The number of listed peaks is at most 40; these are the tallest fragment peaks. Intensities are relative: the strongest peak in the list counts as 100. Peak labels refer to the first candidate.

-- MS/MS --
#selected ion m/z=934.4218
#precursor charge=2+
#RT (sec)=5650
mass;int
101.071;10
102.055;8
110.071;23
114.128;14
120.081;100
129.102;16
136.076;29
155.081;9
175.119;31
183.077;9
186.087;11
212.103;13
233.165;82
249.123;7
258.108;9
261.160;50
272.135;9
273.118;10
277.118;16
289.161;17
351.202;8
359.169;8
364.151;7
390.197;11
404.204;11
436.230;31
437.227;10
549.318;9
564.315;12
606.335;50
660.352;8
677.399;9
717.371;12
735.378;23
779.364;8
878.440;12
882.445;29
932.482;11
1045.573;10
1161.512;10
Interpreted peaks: no assignments
ID: unidentified

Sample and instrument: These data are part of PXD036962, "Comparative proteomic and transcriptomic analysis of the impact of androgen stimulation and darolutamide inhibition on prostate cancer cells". The sample under study is from Homo sapiens. The sample: strain: VCaP; material: prostate cancer cell line. The digestion used trypsin. Data were collected with HCD fragmentation on Q Exactive Plus.